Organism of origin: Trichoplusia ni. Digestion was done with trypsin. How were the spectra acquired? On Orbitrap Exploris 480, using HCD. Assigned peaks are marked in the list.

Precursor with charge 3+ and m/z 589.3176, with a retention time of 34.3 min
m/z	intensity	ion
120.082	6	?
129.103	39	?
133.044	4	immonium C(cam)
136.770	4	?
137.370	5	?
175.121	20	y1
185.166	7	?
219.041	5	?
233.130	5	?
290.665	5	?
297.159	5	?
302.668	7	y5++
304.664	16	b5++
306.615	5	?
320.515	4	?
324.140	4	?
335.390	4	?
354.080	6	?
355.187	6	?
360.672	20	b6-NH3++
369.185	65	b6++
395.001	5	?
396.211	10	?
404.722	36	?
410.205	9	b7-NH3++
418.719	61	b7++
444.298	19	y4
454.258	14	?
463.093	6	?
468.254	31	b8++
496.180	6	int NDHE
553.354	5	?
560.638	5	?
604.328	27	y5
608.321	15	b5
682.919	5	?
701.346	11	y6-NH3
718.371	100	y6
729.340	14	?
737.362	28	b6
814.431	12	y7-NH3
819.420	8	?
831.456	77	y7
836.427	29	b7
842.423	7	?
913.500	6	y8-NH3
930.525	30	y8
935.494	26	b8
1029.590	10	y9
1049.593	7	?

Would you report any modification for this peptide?
Modified: yes (carbamidomethylation on C11).

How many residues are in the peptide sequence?
It contains 15 residues.

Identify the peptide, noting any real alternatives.
1. KLNDHEVVINC(+57.02)GIVR: almost certain